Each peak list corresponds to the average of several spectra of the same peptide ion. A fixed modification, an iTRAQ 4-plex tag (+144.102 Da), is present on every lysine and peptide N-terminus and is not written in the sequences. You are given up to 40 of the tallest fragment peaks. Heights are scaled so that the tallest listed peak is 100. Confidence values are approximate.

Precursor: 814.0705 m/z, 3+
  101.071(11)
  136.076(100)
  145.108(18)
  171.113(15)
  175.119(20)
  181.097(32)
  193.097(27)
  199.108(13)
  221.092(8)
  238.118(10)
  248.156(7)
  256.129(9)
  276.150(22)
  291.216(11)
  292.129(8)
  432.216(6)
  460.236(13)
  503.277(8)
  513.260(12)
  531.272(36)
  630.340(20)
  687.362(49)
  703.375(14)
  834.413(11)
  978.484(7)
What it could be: {"MPSAVGYQPTLSTEMGTLQER": "99%"}
Formula: C101[13C]3H170N27[15N]O35S2
Explained intensity: 98%
Backbone bonds with an ion: 10 of 20
Protein match: ATP synthase subunit beta, chloroplastic (atpB, P19366)
Species: Arabidopsis thaliana
Order not shown by the fragments: P2-S3, Y7-Q8, P9-E14, G16-L18, Q19-E20
Labelled peaks: 175.119 y1, 432.216 y3, 703.375 y6, 834.413 y7, 276.150 b1, 460.236 b3, 531.272 b4, 630.340 b5, 687.362 b6, 978.484 b8, 513.260 b4-H2O, 248.156 a1, 503.277 a4, 171.113 internal-AV, 181.097 internal-PT-H2O, 193.097 internal-GY-CO, 199.108 internal-PT, 221.092 internal-GY, 238.118 internal-PSA-H2O, 256.129 internal-PSA, 292.129 internal-YQ, 101.071 imm Q, 136.076 imm Y, 145.108 intact tag

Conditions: Taxonomy: Arabidopsis thaliana. Fragmentation type: HCD.